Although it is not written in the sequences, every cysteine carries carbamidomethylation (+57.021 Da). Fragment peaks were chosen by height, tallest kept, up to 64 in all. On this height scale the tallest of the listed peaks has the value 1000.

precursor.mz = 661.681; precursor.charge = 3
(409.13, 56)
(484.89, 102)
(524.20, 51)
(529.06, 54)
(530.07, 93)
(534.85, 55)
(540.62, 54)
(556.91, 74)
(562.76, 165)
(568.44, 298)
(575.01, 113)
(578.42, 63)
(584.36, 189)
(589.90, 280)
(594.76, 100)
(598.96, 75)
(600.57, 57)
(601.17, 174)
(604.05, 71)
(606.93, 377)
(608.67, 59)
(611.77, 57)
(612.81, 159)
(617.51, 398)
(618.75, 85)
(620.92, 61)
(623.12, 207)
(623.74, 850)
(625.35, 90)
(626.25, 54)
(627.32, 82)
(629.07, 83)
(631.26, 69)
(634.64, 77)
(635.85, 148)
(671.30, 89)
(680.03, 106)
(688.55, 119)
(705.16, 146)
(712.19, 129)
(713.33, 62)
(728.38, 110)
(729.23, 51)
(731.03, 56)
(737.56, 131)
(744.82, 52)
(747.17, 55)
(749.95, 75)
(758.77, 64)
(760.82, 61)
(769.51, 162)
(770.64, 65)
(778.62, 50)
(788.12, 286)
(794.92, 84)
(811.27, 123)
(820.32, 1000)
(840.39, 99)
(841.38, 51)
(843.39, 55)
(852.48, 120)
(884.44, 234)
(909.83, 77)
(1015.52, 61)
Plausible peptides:
1) DTKTEIVVEKKSTDKDF: very high, 99%
Share of listed intensity explained: 58%
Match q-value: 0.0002
From protein: Cofilin (cof1, P78929)
Taxon: Schizosaccharomyces pombe
Observed mass: 1982.021 Da
Order taken from the database: I6-V7, V8-E9
Fragment assignments:
mz,ion
409.13,y3
484.89,y8^2+
524.20,y4
568.44,b15^3+
575.01,b5
589.90,y15^3+ or y10-H2O^2+
598.96,y10^2+
606.93,b16^3+
617.51,y16-H2O^3+
623.74,y16^3+
625.35,y5
627.32,b11-H2O^2+
680.03,b12^2+
705.16,y12^2+
712.19,y6
713.33,y6 isotope
769.51,y13^2+
788.12,b14^2+
820.32,y14^2+
840.39,y7
841.38,y7 isotope
884.44,y15^2+
1015.52,b9

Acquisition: Organism of origin: Schizosaccharomyces pombe OY26. Enzyme: Asp-N. The spectra come from LTQ Orbitrap Elite, and fragmentation was by CID. The fragment scans are low resolution (about ±0.5 m/z).